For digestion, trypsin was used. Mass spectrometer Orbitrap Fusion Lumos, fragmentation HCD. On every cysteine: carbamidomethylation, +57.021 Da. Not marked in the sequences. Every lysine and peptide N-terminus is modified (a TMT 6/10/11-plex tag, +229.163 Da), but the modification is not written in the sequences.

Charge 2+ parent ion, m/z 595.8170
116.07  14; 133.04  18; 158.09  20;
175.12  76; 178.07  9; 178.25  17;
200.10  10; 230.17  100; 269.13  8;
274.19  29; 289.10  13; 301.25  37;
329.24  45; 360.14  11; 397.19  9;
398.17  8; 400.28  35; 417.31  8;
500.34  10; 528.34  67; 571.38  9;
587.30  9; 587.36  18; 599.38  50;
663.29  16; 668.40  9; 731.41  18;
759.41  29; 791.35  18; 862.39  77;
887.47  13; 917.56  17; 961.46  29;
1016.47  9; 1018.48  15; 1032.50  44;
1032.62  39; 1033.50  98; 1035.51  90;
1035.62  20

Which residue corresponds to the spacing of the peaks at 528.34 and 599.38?
Here the gap is 71.04, a match for alanine (A) with its residue mass of 71.04.

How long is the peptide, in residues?
Its length is 8 residues.

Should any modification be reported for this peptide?
No.

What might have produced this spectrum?
VAQACQER [firm, 99%]

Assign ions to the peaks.
175.12 = y1+; 663.29 = y5+; 791.35 = y6+; 862.39 = y7+; 329.24 = b1+; 400.28 = b2+; 528.34 = b3+; 599.38 = b4+; 759.41 = b5+; 887.47 = b6+; 158.09 = y1-NH3+; 301.25 = a1+; 500.34 = a3+; 571.38 = a4+; 731.41 = a5+; 587.30 = parent-NH3++; 200.10 = internal-AQ; 289.10 = internal-CQ; 360.14 = internal-QAC; 133.04 = imm C(cam); 230.17 = whole tag